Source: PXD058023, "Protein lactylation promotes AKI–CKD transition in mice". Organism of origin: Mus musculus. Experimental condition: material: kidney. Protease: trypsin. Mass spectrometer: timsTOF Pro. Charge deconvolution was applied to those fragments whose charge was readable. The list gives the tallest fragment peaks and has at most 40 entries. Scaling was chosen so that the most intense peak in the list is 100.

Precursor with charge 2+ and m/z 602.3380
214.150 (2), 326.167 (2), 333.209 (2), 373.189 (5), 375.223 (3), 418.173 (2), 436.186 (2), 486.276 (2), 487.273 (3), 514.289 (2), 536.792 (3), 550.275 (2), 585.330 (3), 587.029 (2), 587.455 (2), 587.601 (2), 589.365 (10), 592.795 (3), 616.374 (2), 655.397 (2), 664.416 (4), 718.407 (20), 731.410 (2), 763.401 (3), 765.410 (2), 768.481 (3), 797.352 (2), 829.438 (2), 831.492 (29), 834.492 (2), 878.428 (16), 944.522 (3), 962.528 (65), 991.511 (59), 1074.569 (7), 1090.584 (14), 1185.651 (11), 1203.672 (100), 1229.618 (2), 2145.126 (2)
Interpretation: IVLDK[+86.0368]LEC[+57.0215]K
Estimated probability: 90%
PTMs: hydroxyisobutyrylation on K5 and carbamidomethylation on C8
Error: +2.8 ppm
Matched intensity: 51%
Protein match: GTP cyclohydrolase 1 feedback regulatory protein (Gchfr, P99025)
Residues: 55-63
Taxon: Mus musculus
Observed mass: 1202.661 Da
Assigned peaks: 418.173 -> y3-H2O | 436.186 -> y3 | 536.792 -> y8-H2O 2+ | 655.397 -> b5 | 763.401 -> y5 | 768.481 -> b6 | 878.428 -> y6 | 991.511 -> y7 | 1090.584 -> y8 | 1203.672 -> precursor